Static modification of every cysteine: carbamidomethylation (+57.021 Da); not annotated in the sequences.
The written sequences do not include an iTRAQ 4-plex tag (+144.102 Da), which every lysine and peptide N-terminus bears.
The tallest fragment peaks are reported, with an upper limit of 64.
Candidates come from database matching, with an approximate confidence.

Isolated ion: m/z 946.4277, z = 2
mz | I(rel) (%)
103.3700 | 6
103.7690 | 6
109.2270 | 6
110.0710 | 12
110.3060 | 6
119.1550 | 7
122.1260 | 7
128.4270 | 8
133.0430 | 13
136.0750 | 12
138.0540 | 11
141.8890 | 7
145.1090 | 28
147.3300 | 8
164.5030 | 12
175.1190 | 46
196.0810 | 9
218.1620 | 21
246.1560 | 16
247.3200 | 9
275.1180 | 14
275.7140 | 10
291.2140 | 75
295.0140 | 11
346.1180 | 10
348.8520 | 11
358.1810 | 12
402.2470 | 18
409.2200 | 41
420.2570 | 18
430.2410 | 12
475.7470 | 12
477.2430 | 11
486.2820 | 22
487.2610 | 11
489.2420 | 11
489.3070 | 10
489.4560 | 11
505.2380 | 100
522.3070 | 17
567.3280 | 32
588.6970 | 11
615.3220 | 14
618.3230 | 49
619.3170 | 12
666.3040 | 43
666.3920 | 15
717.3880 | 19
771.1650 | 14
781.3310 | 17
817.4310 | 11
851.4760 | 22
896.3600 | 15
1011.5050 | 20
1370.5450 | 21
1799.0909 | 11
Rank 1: TYISQVCDDTMVCR (99%)
Precursor mass error: +0.7 ppm | Explained intensity: 29% | Backbone bonds with an ion: 7 of 13 | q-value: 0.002 | Protein's organism: Mus musculus
Annotation: y1 at 175.1190, y5 at 666.3040, b2 at 409.2200, intact tag at 145.1090, y11 at 1370.5450, a1 at 218.1620, b3 at 522.3070, y6 at 781.3310, b1 at 246.1560, y7 at 896.3600, C(cam) immonium at 133.0430, Y immonium at 136.0750

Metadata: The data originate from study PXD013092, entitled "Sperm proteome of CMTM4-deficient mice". Organism(s): Mus musculus. Protease for the digest: trypsin. The experiment used Q Exactive as its mass spectrometer.